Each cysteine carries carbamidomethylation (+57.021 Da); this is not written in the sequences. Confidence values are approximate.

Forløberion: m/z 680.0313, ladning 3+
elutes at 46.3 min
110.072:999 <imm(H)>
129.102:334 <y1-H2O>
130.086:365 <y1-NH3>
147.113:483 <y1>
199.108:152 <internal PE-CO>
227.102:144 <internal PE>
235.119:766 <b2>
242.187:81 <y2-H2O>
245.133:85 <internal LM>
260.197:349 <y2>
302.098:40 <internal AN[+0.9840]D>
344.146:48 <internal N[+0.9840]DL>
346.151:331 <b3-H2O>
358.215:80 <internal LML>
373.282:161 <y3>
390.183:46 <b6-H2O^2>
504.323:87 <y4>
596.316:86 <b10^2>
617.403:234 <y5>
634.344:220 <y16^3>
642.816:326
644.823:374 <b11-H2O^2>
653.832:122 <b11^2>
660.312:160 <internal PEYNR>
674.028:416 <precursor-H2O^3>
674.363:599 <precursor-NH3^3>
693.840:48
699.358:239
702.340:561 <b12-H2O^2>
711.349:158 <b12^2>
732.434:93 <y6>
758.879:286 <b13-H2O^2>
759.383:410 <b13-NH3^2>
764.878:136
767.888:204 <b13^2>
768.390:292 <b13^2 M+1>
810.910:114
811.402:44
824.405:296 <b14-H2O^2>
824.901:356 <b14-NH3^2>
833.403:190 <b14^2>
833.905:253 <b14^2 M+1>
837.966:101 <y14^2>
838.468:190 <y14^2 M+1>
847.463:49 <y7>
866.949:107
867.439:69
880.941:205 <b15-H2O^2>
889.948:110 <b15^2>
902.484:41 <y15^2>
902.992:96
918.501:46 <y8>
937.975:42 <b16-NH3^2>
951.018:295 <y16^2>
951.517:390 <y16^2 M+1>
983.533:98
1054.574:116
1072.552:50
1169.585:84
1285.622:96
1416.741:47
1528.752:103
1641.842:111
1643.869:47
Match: HPEYNRPLLAN[+0.9840]DLMLIK
Conf.: 0.99
Next best: none
Formula: C92H148N24O26S | Precursor mass error: +0.2 ppm | Matched intensity: 85% | Cleavages seen: 11 of 16 | Protein match: Kallikrein-4 (KLK4, Q9Y5K2) | Species: Homo sapiens | Order not fixed by the main ion series: Y4-L9

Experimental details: Sample source (organism): Homo sapiens. Enzyme used for proteolysis: trypsin. MS/MS fragmentation: HCD.